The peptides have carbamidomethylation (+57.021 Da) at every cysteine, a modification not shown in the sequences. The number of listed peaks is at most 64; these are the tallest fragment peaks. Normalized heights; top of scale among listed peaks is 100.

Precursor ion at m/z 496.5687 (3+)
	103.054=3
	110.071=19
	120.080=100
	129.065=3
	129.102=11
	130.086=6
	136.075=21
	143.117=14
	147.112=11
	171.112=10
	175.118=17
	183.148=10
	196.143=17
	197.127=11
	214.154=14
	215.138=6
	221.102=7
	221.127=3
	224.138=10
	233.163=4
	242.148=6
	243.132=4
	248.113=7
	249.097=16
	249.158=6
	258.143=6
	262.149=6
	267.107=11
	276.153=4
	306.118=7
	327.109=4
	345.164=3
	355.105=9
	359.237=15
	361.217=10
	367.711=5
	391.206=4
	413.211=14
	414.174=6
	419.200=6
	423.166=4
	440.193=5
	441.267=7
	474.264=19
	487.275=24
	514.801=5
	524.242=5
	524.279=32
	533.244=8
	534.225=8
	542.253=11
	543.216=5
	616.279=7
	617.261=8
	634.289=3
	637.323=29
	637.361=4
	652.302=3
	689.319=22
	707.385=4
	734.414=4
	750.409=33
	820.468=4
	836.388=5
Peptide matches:
1. QHGLDTFFEHEK [99%]
Mods: none | Precursor mass error: +0.1 ppm | Matched intensity: 41% | Backbone bonds with an ion: 6 of 11 | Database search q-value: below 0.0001 | Species: Sparus aurata | Order taken from the database: Q1-T6
Assigned peaks: [(147.112, "y1"), (276.153, "y2"), (413.211, "y3"), (542.253, "y4"), (689.319, "y5"), (345.164, "y5^2"), (836.388, "y6"), (652.302, "b6"), (129.102, "y1-H2O"), (130.086, "y1-NH3"), (258.143, "y2-H2O"), (524.242, "y4-H2O"), (248.113, "b2-H2O"), (249.097, "b2-NH3"), (306.118, "b3-NH3"), (419.200, "b4-NH3"), (533.244, "b5-H2O"), (534.225, "b5-NH3"), (634.289, "b6-H2O"), (414.174, "int FEH"), (543.216, "int FEHE"), (110.071, "H immonium"), (120.080, "F immonium")]

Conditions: The sample material stems from Sparus aurata. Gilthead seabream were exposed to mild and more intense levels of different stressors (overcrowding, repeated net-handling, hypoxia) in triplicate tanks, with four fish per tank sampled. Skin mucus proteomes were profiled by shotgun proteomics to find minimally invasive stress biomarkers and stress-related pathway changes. Sample conditions: material: skin mucus; treatment: repeated net-handling. The protease here was trypsin. Mass spectrometer used: Q Exactive.